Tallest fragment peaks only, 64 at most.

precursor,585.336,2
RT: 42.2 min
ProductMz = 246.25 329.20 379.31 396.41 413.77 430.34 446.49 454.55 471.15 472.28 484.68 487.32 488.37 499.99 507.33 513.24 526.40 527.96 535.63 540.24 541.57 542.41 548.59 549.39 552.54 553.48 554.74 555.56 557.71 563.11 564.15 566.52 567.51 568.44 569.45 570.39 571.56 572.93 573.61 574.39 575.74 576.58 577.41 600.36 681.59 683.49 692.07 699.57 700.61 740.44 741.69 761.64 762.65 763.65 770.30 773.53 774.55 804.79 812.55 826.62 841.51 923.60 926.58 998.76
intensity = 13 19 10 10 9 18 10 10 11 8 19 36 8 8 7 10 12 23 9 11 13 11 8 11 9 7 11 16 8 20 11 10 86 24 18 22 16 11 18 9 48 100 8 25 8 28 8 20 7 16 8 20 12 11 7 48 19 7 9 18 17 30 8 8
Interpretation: SGVQVVIGTPGR (very high)
Modifications: none
Share of listed intensity explained: 30%
Bond coverage: 6 of 11
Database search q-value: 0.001
Order taken from the database: S1-V3, Q4-V5, P10-R12
Peak identities:
329.20	y3
430.34	y4
487.32	y5
600.36	y6
699.57	y7
926.58	y9
570.39	b6
683.49	b7
740.44	b8
841.51	b9
681.59	y7-H2O
576.58	p-H2O^2+
488.37	y5 isotope
700.61	y7 isotope

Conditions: The sample was prepared from Clostridioides difficile 050-P50-2011. The digesting enzyme was trypsin. Spectra from LTQ Orbitrap Elite, fragmentation method CID. Expect fragment mass errors of up to 0.5 m/z.